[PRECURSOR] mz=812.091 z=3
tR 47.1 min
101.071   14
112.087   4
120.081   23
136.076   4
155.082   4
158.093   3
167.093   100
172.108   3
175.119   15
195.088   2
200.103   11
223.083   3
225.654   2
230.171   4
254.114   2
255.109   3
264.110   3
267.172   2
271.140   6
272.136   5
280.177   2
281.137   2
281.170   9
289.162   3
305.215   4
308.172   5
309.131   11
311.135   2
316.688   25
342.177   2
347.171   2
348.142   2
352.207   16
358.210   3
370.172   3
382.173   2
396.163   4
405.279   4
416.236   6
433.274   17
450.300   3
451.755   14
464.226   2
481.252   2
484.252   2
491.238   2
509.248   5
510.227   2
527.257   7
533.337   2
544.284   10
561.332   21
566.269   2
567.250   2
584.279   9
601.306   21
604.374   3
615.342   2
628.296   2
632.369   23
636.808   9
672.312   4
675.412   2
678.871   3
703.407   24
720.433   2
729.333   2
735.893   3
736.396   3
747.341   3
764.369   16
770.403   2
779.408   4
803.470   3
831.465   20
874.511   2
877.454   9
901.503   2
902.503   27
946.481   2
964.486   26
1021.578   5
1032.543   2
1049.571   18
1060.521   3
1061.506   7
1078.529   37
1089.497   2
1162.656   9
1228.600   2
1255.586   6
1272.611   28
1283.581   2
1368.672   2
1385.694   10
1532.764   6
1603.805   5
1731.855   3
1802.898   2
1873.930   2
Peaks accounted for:
175.12 → y1 +R
289.16 → y2 +N
544.28 → y5 +PGT
601.31 → y6 +G
764.37 → y7 +Y
877.45 → y8 +L
964.49 → y9 +S
1078.53 → y10 +N
1272.61 → y11 +H[+57.0215]
636.81 → y11 2+
1385.69 → y12 +I
1532.76 → y13 +F
1603.81 → y14 +A
1731.86 → y15 +Q
1802.90 → y16 +A
1873.93 → y17 +A
433.27 → b1 +[+304.2071]-Q
561.33 → b2 +Q
632.37 → b3 +A
703.41 → b4 +A
831.47 → b5 +Q
902.50 → b6 +A
1049.57 → b7 +F
1162.66 → b8 +I
678.87 → b9 2+ +H[+57.0215]
735.89 → b10 2+ +N
779.41 → b11 2+ +S
158.09 → y1-NH3
272.14 → y2-NH3
527.26 → y5-NH3
584.28 → y6-NH3
747.34 → y7-NH3
946.48 → y9-H2O
1060.52 → y10-H2O
1061.51 → y10-NH3
1255.59 → y11-NH3
628.30 → y11-NH3 2+
1368.67 → y12-NH3
615.34 → b3-NH3
1032.54 → b7-NH3
770.40 → b11-H2O 2+
405.28 → a1
533.34 → a2
604.37 → a3
675.41 → a4
803.47 → a5
874.51 → a6
1021.58 → a7
155.08 → internal-GP
172.11 → internal-QA-CO
200.10 → internal-QA
271.14 → internal-QAA
280.18 → internal-IH[+57.0215]-CO
281.14 → internal-H[+57.0215]N-CO
308.17 → internal-IH[+57.0215]
309.13 → internal-H[+57.0215]N
342.18 → internal-AAQA
347.17 → internal-QAF
370.17 → internal-PGTN
396.16 → internal-H[+57.0215]NS
509.25 → internal-IH[+57.0215]NS
101.07 → immonium Q
112.09 → immonium R-NH3
120.08 → immonium F
136.08 → immonium Y
305.22 → intact tag
736.40 → b10 2+ isotope
Ranked matches:
- [+304.2071]-QQAAQAFIH[+57.0215]NSLYGPGTNR 0.90
Backbone bonds with an ion: 16 of 18; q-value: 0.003; Species: Homo sapiens; Precursor neutral mass: 2433.251 Da; Residues whose order the peaks leave open: P15-T17

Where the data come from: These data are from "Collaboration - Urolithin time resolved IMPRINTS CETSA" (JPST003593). In terms of species, the sample is from Homo sapiens. The sample: strain: HEK293; material: cells; fraction: 18. Peptides were produced with trypsin as the protease. Setup: Q Exactive, HCD.